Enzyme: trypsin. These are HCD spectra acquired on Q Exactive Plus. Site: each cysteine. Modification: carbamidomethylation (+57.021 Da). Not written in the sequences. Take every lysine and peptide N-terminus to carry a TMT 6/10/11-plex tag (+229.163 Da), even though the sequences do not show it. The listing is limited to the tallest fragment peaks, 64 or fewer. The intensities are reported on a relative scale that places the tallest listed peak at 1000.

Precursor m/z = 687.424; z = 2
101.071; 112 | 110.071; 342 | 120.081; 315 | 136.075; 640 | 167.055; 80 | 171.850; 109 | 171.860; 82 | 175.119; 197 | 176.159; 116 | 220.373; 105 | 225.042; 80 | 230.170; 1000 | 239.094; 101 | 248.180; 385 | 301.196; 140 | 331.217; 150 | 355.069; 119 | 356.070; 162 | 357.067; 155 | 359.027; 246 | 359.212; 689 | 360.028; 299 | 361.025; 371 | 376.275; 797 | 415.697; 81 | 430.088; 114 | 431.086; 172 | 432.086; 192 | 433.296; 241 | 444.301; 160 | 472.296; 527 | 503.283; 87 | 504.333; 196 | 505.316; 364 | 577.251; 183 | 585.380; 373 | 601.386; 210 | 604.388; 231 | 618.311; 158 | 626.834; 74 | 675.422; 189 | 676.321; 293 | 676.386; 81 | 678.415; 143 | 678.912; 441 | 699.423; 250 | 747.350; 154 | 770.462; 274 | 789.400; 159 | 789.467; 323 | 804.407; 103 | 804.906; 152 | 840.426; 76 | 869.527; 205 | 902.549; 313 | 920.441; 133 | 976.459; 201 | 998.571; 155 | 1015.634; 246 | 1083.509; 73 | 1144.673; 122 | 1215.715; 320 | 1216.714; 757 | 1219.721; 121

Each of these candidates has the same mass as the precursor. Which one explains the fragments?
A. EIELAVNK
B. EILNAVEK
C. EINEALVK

Selected: B, EILNAVEK. Series b and y, matched ions: 6 for A, 14 for B and 6 for C.

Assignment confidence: 99%
Assignments: tag ion = 230.170; a1 = 331.217; b1 = 359.212; y1 = 376.275; a2 = 444.301; b2 = 472.296; y2 = 505.316; b3 = 585.380; y3 = 604.388; y4 = 675.422; precursor-18^2+ = 678.415; precursor-17^2+ = 678.912; b4 = 699.423; b5 = 770.462; y5 = 789.467; b6 = 869.527; y6 = 902.549; b7 = 998.571; y7 = 1015.634